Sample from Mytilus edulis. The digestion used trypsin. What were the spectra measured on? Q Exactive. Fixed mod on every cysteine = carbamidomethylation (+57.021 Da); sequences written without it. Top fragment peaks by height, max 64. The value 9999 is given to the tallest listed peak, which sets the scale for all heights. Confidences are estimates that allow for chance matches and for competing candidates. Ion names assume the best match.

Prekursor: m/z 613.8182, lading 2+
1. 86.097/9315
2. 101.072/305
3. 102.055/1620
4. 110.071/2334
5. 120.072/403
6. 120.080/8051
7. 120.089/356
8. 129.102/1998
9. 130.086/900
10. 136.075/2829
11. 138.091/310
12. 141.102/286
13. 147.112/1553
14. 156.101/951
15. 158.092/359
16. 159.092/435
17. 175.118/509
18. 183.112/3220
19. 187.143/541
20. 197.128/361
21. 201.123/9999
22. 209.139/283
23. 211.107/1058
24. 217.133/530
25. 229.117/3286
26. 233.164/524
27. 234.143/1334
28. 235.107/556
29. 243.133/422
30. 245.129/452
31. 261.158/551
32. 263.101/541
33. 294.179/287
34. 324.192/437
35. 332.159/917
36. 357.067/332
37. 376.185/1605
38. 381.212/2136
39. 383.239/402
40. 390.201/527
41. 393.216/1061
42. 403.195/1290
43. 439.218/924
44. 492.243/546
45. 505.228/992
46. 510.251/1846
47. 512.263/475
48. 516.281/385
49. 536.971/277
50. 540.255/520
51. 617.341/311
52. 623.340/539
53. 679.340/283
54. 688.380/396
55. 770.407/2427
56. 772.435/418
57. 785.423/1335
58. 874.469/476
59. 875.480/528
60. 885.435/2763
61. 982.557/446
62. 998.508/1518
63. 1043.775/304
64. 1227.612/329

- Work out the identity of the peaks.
  86.097 is imm. L/I; 102.055 is a1; 120.080 is imm. F; 129.102 is y1-H2O; 130.086 is y1-NH3; 147.112 is y1; 201.123 is a2; 211.107 is b2-H2O; 229.117 is b2; 233.164 is int FI-CO; 234.143 is y2; 235.107 is int FS; 243.133 is int IE; 261.158 is int FI; 263.101 is int DF; 324.192 is b3-H2O; 376.185 is int LDF; 381.212 is y3; 390.201 is int FIE; 439.218 is b4-H2O; 492.243 is y4-H2O; 505.228 is int DFIE; 510.251 is y4; 623.340 is y5; 770.407 is y6; 885.435 is y7; 998.508 is y8

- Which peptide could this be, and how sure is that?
  EVLDFIEFSK
Match probability: 99%

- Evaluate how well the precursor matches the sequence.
  The expected m/z is 613.8188, making the error -1.0 ppm.

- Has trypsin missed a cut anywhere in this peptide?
  It has none.